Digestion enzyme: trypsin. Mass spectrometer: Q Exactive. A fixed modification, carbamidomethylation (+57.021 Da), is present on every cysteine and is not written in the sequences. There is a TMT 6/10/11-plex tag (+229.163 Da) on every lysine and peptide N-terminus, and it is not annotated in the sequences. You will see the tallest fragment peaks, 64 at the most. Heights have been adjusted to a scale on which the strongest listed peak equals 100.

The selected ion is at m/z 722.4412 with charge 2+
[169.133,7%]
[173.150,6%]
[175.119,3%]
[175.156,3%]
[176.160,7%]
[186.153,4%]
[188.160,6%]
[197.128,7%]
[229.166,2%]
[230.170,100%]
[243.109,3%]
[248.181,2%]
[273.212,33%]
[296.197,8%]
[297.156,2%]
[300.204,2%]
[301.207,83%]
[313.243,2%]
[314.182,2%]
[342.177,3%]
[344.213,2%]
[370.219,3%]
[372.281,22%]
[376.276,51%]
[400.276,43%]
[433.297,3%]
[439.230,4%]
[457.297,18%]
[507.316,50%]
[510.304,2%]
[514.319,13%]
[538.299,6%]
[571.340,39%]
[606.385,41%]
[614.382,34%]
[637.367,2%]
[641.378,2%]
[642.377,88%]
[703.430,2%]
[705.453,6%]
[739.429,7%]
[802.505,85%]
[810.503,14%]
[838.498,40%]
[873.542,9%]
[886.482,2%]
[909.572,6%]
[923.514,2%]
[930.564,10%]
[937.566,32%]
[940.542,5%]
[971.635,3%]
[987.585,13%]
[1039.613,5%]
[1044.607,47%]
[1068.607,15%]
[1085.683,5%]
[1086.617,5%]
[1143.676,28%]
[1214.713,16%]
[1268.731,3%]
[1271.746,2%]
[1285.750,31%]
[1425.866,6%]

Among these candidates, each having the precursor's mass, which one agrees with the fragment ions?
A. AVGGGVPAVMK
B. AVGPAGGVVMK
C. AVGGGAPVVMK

Chosen: C (AVGGGAPVVMK). The number of matched b and y ions is 16 for A, 14 for B and 20 for C.

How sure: very high, 99%
Ion assignments: 376.276 y1, 507.316 y2, 606.385 y3, 705.453 y4, 802.505 y5, 873.542 y6, 930.564 y7, 987.585 y8, 1044.607 y9, 1143.676 y10, 301.207 b1, 400.276 b2, 457.297 b3, 514.319 b4, 571.340 b5, 642.377 b6, 739.429 b7, 838.498 b8, 937.566 b9, 1068.607 b10, 273.212 a1, 372.281 a2, 614.382 a6, 810.503 a8, 909.572 a9, 169.133 internal PV-CO, 197.128 internal PV, 243.109 internal GGGA, 296.197 internal PVV, 230.170 intact tag